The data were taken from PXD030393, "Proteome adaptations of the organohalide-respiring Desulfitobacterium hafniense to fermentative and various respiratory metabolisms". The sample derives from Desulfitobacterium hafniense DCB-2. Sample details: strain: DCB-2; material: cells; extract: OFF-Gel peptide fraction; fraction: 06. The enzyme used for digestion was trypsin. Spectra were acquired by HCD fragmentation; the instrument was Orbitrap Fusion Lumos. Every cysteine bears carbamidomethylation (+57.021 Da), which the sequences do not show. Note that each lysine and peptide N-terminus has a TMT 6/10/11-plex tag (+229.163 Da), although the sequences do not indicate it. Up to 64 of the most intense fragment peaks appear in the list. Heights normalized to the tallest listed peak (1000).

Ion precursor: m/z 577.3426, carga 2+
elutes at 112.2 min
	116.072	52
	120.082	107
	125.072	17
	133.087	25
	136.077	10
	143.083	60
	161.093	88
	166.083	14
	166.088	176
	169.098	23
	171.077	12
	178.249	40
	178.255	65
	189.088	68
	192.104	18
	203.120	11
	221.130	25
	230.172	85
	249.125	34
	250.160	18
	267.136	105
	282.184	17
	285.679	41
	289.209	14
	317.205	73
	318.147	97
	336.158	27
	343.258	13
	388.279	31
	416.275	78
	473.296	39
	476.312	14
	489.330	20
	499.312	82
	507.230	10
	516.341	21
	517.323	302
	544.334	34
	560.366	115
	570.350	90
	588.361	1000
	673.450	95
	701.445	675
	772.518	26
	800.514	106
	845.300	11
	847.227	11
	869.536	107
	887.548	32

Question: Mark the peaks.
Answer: y(1) = 166.088 | y(2) = 267.136 | b(1) = 317.205 | b(2) = 416.275 | b(3) = 517.323 | b(4) = 588.361 | b(5) = 701.445 | b(6) = 800.514 | b(7) = 887.548 | y(2)-H2O = 249.125 | y(3)-H2O = 336.158 | b(3)-H2O = 499.312 | b(4)-H2O = 570.350 | b(7)-H2O = 869.536 | a(1) = 289.209 | a(2) = 388.279 | a(3) = 489.330 | a(4) = 560.366 | a(5) = 673.450 | a(6) = 772.518 | int(ST-CO) = 161.093 | int(ST-H2O) = 171.077 | int(ST) = 189.088 | F immonium = 120.082 | cleaved tag = 230.172

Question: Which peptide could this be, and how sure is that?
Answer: {"SVTALVSTF": "firm"}

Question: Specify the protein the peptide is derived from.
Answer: S-adenosyl-L-methionine-dependent methyltransferase (Dhaf_1131, B8FZW7), residues 5 to 13.